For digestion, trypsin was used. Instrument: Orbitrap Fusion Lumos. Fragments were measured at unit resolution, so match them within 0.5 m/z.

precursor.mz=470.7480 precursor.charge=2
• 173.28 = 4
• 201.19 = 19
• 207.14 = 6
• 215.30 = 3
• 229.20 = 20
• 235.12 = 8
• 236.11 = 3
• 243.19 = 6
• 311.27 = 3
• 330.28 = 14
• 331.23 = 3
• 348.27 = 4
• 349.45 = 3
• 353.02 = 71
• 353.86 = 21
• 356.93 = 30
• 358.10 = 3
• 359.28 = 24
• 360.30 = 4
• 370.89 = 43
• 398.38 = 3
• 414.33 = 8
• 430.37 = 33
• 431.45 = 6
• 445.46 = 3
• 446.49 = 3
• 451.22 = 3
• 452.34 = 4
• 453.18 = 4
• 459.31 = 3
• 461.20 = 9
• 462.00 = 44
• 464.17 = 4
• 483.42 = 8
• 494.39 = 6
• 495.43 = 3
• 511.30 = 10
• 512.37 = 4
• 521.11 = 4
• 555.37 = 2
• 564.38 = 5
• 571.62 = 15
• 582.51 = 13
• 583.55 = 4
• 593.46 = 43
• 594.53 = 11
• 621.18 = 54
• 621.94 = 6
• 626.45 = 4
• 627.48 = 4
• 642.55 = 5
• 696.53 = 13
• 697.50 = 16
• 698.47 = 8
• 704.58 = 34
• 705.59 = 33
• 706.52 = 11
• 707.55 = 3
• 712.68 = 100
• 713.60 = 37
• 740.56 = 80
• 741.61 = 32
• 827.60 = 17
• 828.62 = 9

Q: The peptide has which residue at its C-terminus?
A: R = arginine.

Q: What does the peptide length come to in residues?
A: 8 residues long.

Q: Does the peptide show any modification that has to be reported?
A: No, there is none to report.

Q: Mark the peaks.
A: 173.28 is a2, 201.19 is b2, 330.28 is b3-H2O, 348.27 is b3, 359.28 is y3, 360.30 is y3 isotope, 370.89 is y6++, 430.37 is y4, 431.45 is y4 isotope, 462.00 is p-H2O++, 483.42 is a4, 511.30 is b4, 512.37 is b4 isotope, 564.38 is b5-H2O, 582.51 is b5, 583.55 is b5 isotope, 593.46 is y5, 594.53 is y5 isotope, 740.56 is y6, 741.61 is y6 isotope, 827.60 is y7, 828.62 is y7 isotope

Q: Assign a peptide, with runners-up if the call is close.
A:
  ISFYAPSR - 0.99

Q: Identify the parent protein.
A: SOUL heme-binding protein (SELMODRAFT_439222, D8R2U7), residues 725 to 732.

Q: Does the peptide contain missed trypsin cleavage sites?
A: None.

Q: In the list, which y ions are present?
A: y3, y4, y5, y6 and y7.